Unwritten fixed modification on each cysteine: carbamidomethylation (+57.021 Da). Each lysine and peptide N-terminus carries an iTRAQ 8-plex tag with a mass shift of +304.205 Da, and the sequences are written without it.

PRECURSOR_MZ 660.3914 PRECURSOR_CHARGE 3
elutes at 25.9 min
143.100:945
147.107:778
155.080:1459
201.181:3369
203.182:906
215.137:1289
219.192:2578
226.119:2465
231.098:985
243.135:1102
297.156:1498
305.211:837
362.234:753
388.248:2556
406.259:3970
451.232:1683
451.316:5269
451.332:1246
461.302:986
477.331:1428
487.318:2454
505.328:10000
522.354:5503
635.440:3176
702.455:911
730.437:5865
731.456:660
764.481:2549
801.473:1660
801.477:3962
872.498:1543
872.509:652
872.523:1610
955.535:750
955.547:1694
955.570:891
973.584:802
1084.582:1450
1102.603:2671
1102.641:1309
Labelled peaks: y1 (451.316), y2 (522.354), y3 (635.440), y4 (764.481), b1 (406.259), b2 (505.328), b5 (730.437), b6 (801.477), b7 (872.509), b9 (1102.603), b2-H2O (487.318), b8-H2O (955.547), b9-H2O (1084.582), a2 (477.331), internal PG (155.080), internal EI-CO (215.137), internal PGA (226.119), internal TE (231.098), internal EI (243.135), internal PGAA (297.156), whole tag (305.211)
Assignment: TVPGAAATEIELAK
Probability: 0.99
Modified residues: only the fixed ones | Calculated mass: 1978.1560 Da | Mass error: -1.8 ppm | Backbone bonds with an ion: 10 of 13

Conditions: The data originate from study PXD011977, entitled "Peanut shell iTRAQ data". Derived from Arachis hypogaea. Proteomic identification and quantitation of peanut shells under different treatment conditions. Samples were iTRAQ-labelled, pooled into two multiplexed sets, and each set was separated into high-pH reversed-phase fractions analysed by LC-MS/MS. Sample conditions: run type: fraction series; material: shell; extract: high-pH reversed-phase peptide fraction; itraq channels: mixed treatment conditions. enzyme=trypsin. The experiment used TripleTOF 5600 as its mass spectrometer.